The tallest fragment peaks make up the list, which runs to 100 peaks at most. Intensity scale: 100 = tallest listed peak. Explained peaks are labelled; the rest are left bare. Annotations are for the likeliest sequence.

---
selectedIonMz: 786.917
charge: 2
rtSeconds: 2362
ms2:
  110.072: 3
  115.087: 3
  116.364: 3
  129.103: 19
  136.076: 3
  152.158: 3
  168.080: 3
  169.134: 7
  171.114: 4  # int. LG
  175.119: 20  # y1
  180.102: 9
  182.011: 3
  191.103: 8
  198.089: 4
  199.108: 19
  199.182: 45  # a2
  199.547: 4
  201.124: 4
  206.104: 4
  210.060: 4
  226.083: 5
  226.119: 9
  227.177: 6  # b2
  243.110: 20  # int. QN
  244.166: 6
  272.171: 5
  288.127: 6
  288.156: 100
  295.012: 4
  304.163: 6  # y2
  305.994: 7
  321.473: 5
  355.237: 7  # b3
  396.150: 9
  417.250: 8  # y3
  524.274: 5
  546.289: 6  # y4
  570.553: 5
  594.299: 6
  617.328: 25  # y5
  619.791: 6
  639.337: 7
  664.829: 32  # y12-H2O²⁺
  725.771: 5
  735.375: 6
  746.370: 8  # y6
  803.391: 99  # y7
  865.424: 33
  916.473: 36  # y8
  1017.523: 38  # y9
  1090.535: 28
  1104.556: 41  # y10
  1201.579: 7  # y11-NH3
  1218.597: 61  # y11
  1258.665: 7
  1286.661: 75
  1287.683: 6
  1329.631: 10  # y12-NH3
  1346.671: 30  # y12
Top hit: IIQNSTLGEAEIER (prob. 99%)
PTMs: none
Elemental formula: C66H113N19O25
Backbone bonds with an ion: 12 of 13
Order taken from the database: none

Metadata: Organism: Homo sapiens. Ions fragmented via HCD.